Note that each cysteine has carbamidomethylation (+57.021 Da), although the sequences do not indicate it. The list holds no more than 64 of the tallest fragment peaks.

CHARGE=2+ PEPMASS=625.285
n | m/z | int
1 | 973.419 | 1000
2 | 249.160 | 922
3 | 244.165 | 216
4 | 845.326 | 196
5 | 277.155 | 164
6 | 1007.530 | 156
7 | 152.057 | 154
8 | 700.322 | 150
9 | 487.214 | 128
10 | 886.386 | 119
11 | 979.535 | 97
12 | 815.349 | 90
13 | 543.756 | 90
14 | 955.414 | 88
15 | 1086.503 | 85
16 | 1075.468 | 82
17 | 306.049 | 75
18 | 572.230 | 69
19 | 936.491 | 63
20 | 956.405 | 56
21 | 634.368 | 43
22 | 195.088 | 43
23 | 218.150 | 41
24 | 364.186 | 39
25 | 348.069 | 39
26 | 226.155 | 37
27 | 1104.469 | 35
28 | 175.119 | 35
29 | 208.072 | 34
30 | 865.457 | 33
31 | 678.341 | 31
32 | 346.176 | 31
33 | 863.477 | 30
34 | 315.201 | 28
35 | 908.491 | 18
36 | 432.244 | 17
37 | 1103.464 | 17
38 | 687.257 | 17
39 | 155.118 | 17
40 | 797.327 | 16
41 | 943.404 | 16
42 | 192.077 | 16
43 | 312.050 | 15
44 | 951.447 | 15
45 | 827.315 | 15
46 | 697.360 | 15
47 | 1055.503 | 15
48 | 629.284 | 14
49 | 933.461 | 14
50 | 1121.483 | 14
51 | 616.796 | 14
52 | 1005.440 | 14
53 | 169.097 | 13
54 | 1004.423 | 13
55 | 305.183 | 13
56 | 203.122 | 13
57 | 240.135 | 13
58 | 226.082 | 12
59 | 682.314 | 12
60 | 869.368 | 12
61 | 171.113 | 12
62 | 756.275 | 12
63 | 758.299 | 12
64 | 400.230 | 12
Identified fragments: y10 at 973.419, a2 at 249.160, b2 at 277.155, y10^2 at 487.214, y9 at 886.386, y8 at 815.349, y11^2 at 543.756, y10-H2O at 955.414, y11 at 1086.503, a11 at 1075.468, b5 at 572.230, y2 at 218.150, b3 at 364.186, y7 at 678.341, b3-H2O at 346.176, b11 at 1103.464, y3 at 305.183, y9-NH3 at 869.368
Candidate: YISADAQSSSAK and a sodium ion in place of a proton (+21.982 Da), position not fixed by the fragments
Match probability: 90%
Organism: Ruegeria pomeroyi | Measured neutral mass: 1248.555 Da

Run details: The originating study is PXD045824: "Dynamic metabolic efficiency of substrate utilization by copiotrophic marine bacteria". Species in the dataset: Alteromonas macleodii and Ruegeria pomeroyi DSS-3. Experimental condition: strain: DSS-3; material: cells; medium: glucose + acetate. Digestion protease: trypsin. Data acquired on Orbitrap Fusion.